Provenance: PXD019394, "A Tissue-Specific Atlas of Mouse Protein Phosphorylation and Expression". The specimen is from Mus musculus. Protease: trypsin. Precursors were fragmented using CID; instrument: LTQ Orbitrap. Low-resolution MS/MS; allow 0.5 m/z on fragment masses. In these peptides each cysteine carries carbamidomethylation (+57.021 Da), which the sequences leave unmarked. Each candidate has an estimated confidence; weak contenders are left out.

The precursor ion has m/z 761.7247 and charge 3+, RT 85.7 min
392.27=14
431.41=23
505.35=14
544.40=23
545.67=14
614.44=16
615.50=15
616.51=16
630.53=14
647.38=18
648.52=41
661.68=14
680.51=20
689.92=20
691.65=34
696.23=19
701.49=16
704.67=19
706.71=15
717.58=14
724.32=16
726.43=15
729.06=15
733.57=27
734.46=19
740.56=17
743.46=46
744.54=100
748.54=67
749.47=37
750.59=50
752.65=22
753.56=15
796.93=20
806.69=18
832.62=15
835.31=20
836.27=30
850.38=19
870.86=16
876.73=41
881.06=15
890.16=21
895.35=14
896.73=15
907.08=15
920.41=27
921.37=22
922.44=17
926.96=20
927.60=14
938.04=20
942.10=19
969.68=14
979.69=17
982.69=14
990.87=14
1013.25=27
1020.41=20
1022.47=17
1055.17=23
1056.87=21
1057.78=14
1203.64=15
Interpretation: LQQMLFSDSPFLQGFLQQR, probability 90%
Mods: none
Calculated mass: 2282.1518 Da
Cleavages seen: 7 of 18
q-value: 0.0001
Protein: Protein Aster-A (Gramd1a, Q8VEF1)
Position in protein: 385-403
Species: Mus musculus
Observed mass: 2282.152 Da
Stretches of unproven order: L1-L5, F6-L12
Ions assigned: y3 = 431.41, y4 = 544.40, y5 = 691.65, y6 = 748.54, y7 = 876.73, b5 = 614.44, b12++ = 704.67, b15++ = 870.86, b18++ = 1055.17, b6-H2O = 743.46, b6-NH3 = 744.54, y6 iso1 = 749.47